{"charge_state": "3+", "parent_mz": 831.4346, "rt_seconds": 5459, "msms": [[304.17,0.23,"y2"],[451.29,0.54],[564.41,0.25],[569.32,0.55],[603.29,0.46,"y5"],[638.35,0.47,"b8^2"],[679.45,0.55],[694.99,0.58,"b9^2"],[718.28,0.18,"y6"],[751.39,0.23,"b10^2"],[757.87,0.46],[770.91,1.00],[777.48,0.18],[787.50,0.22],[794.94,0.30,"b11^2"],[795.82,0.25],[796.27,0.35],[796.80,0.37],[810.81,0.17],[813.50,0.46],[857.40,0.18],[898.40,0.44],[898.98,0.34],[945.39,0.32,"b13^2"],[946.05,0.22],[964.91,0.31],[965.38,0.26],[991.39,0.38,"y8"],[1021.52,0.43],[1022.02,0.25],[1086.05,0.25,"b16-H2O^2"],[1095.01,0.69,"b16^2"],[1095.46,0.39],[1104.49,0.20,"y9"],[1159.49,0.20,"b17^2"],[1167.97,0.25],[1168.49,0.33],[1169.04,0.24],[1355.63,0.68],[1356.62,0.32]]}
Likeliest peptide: (+304.21)-DRQC(+57.02)VQLAILSWDALDER
P(correct): 90%
Mods: a TMTpro tag on the N-terminus and carbamidomethylation on C4
Formula: C101[13C]7H175N29[15N]2O34S
Explained intensity: 31%
Backbone bonds with an ion: 8 of 17
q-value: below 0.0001
Protein: HTH cro/C1-type domain-containing protein (KY5_0002, A0A291QN87)
Position in protein: 271-288
Precursor neutral mass: 2491.282 Da

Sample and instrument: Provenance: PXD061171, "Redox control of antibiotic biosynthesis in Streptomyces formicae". Taxon: Streptomyces formicae. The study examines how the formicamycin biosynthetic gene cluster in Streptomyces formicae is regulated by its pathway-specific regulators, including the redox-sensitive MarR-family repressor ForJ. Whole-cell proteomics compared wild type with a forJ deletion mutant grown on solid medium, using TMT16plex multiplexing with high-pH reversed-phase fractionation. Recorded for this sample: material: whole-cell biomass; medium: SFM agar; time: 5 days growth. Peptides were generated by digestion with trypsin. Instrument used: Orbitrap Eclipse. Fragmentation used: CID. The fragment scans are low resolution (about ±0.5 m/z).